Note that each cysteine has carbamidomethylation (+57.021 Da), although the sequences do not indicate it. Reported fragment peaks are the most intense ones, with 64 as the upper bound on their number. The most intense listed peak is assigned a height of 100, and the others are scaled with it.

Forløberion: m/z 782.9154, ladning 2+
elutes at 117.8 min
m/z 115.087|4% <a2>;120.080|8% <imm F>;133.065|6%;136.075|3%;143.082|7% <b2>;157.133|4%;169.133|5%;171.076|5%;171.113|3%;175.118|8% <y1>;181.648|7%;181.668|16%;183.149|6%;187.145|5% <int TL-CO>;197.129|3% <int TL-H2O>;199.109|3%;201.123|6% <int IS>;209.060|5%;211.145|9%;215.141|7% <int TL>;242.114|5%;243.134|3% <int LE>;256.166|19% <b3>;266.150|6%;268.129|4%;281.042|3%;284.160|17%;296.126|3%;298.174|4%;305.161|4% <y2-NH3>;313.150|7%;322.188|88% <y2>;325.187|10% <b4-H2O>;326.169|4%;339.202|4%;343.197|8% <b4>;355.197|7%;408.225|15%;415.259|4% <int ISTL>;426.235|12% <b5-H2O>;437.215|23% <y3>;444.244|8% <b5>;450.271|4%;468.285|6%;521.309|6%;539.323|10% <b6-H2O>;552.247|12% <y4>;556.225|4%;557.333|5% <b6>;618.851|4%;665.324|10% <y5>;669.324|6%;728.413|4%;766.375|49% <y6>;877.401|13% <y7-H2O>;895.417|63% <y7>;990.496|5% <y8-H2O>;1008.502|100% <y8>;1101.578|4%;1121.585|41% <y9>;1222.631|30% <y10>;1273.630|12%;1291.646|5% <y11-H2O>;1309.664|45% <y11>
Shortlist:
- AAISTLLETLDDFR | very high
PTMs: none
Theoretical neutral mass: 1563.8144 Da
Precursor mass error: +1.2 ppm
Share of listed intensity explained: 75%
Bond coverage: 12 of 13
From protein: Zinc uptake regulation protein (zur, P9WN85)
Species: Mycobacterium tuberculosis
Neutral mass: 1563.816 Da
Order not shown by the fragments: none

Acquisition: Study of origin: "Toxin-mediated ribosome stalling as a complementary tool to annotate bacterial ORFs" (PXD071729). The sample originates from Mycobacterium tuberculosis H37Rv. Protein cleavage by trypsin. Instrument: Orbitrap Eclipse.